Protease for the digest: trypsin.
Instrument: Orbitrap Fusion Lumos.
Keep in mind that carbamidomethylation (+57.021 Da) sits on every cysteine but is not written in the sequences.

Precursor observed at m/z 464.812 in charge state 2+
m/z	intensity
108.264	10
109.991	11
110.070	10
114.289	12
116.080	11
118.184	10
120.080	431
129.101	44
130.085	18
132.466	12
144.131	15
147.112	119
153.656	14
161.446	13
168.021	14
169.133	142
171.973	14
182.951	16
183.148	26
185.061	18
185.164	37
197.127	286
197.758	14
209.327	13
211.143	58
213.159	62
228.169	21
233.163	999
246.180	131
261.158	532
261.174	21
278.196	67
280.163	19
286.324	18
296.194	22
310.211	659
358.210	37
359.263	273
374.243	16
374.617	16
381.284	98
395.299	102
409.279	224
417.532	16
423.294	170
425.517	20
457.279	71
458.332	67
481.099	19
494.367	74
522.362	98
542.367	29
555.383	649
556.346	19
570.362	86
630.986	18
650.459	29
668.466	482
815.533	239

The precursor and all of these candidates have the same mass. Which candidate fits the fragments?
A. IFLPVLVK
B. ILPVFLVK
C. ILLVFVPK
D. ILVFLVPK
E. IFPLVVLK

(A)
Matched b and y ions per candidate: 11 for A, 6 for B, 2 for C, 2 for D and 8 for E.

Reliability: confident, 99%
Fragment matches:
120.080: imm(F)
129.101: y1-H2O
130.085: y1-NH3
147.112: y1
169.133: int PV-CO
183.148: int LP-CO
185.164: int VL-CO
197.127: int PV
211.143: int LP
213.159: int VL
228.169: y2-H2O
233.163: a2
246.180: y2
261.158: b2
278.196: y5²⁺
310.211: int LPV
358.210: int FLP
359.263: y3
374.243: b3
409.279: int PVLV
423.294: int LPVL
457.279: int FLPV
458.332: y4
542.367: a5
555.383: y5
570.362: b5
668.466: y6
815.533: y7